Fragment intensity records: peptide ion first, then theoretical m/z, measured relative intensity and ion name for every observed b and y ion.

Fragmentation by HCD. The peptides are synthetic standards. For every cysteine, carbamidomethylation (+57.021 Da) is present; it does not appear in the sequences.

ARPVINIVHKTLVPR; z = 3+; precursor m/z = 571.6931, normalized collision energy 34
1000.6050; 88 [b9],
949.5942; 113 [y8],
863.5461; 660 [b8],
850.5258; 577 [y7],
764.4777; 477 [b7],
743.4669; 205 [y13++],
721.4537; 43 [b13++],
713.4669; 684 [y6],
651.3937; 566 [b6],
615.3775; 89 [b11++],
585.3719; 999 [y5],
564.8536; 368 [b10++],
537.3508; 132 [b5],
500.8062; 129 [b9++],
484.3242; 140 [y4],
475.3007; 55 [y8++],
425.7665; 441 [y7++],
424.2667; 91 [b4],
382.7425; 72 [b7++],
371.2401; 712 [y3],
357.2371; 70 [y6++],
326.2005; 147 [b6++],
272.1717; 133 [y2],
228.1455; 110 [b2],
186.1237; 25 [y3++],
175.1190; 635 [y1]

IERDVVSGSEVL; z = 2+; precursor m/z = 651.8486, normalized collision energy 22
1189.6060; 6 [y11],
1171.5953; 99 [b11],
1072.5270; 856 [b10],
1060.5634; 16 [y10],
943.4843; 78 [b9],
904.4622; 4 [y9],
856.4523; 46 [b8],
799.4308; 93 [b7],
712.3988; 300 [b6],
690.3668; 30 [y7],
613.3304; 62 [b5],
591.2985; 126 [y6],
586.3013; 792 [b11++],
536.7671; 999 [b10++],
514.2620; 23 [b4],
504.2664; 25 [y5],
472.2458; 40 [b9++],
447.2449; 9 [y4],
428.7298; 12 [b8++],
399.2350; 9 [b3],
360.2129; 25 [y3],
243.1339; 19 [b2],
231.1703; 246 [y2],
132.1019; 47 [y1]

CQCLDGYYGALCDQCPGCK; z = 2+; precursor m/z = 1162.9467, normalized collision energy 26
1428.5704; 445 [y12],
1265.5071; 723 [y11],
1208.4857; 126 [y10],
1188.4448; 102 [b10],
1137.4486; 427 [y9],
1060.3862; 344 [b8],
1024.3645; 483 [y8],
897.3229; 390 [b7],
864.3339; 131 [y7],
749.3069; 201 [y6],
677.2382; 347 [b5],
621.2484; 337 [y5],
562.2112; 131 [b4],
461.2177; 999 [y4],
449.1272; 413 [b3],
289.0965; 336 [b2]

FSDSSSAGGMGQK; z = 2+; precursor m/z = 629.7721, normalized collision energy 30
1111.4684; 565 [y12],
1024.4364; 999 [y11],
909.4095; 672 [y10],
822.3774; 725 [y9],
735.3454; 782 [y8],
682.2679; 8 [b7],
648.3134; 509 [y7],
577.2762; 684 [y6],
556.2379; 13 [y12++],
524.1987; 28 [b5],
520.2548; 171 [y5],
512.7219; 9 [y11++],
463.2333; 90 [y4],
437.1667; 99 [b4],
350.1347; 234 [b3],
332.1928; 261 [y3],
275.1714; 44 [y2],
235.1077; 464 [b2],
147.1128; 116 [y1]

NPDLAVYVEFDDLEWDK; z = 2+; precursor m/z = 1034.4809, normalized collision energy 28
1628.7479; 273 [y13],
1557.7108; 388 [y12],
1458.6423; 999 [y11],
1295.5790; 599 [y10],
1196.5106; 482 [y9],
1067.4680; 330 [y8],
977.4595; 49 [y16++],
920.3996; 198 [y7],
872.4512; 124 [b8],
871.4196; 51 [y14++],
805.3727; 173 [y6],
773.3828; 221 [b7],
690.3457; 154 [y5],
610.3195; 603 [b6],
577.2617; 162 [y4],
511.2511; 936 [b5],
448.2191; 201 [y3],
440.2140; 503 [b4],
327.1299; 233 [b3],
262.1397; 137 [y2],
212.1030; 439 [b2],
147.1128; 39 [y1]

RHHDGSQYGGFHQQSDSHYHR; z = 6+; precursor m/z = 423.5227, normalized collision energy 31
1157.5083; 54 [y9],
1029.4497; 60 [y8],
901.3911; 128 [y7],
814.3591; 94 [y6],
778.3429; 68 [y13++],
699.3322; 239 [y5],
690.3066; 132 [b6],
690.3030; 132 [b12++],
647.7872; 153 [y10++],
612.3001; 187 [y4],
603.2746; 96 [b5],
579.2578; 99 [y9++],
546.2532; 148 [b4],
519.2310; 672 [y13+++],
500.2239; 181 [y12+++],
481.2167; 119 [y11+++],
475.2412; 999 [y3],
451.1992; 123 [y7++],
432.1939; 472 [y10+++],
431.2262; 300 [b3],
409.6862; 527 [b7++],
407.6832; 40 [y6++],
350.1697; 546 [y5++],
345.6570; 731 [b6++],
312.1779; 412 [y2],
306.6537; 318 [y4++],
302.1410; 679 [b5++],
294.1673; 555 [b2],
273.6302; 668 [b4++],
216.1167; 71 [b3++],
175.1190; 779 [y1]

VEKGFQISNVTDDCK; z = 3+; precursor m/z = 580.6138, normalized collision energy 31
1003.5208; 132 [b9],
938.3884; 351 [y8],
889.4778; 68 [b8],
851.3564; 406 [y7],
820.8829; 191 [y14++],
802.4457; 101 [b7],
756.3616; 130 [y13++],
737.3134; 274 [y6],
717.3490; 115 [b13++],
689.3617; 506 [b6],
638.2450; 999 [y5],
561.3031; 63 [b5],
551.7982; 54 [b10++],
537.1973; 257 [y4],
502.2640; 106 [b9++],
445.2425; 81 [b8++],
422.1704; 163 [y3],
401.7265; 46 [b7++],
369.1603; 44 [y6++],
345.1845; 139 [b6++],
307.1435; 473 [y2],
229.1183; 169 [b2],
147.1128; 165 [y1]